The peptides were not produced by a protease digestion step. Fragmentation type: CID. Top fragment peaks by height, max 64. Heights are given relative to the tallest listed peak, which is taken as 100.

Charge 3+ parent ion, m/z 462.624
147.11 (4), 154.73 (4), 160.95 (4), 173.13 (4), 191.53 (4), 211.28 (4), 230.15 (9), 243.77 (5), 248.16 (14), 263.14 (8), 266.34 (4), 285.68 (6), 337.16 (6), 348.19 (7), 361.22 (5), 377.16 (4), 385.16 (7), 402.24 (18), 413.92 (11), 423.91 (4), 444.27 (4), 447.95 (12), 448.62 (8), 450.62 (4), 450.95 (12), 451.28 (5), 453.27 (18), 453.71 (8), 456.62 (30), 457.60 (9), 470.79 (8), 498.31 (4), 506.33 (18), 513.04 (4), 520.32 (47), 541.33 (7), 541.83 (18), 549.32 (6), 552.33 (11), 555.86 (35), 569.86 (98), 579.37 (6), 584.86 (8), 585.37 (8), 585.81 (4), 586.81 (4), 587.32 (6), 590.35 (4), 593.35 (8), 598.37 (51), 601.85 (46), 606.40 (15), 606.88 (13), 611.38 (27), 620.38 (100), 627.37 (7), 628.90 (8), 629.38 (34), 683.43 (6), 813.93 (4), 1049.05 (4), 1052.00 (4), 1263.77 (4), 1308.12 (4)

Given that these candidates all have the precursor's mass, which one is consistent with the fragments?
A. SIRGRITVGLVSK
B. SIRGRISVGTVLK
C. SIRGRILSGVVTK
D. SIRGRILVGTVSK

Pick C, SIRGRILSGVVTK.

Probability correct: 0.99
Peaks accounted for:
b12^2+ 620.38
b11^2+ 569.86
b10^2+ 520.32
precursor-18^3+ 456.62
b12-18^2+ 611.38
y2 248.16
y2-18 230.15
y11-17^2+ 584.86
b9^2+ 470.79
b6 683.43
b5^2+ 285.68
y6 590.35
a2 173.13
y1 147.11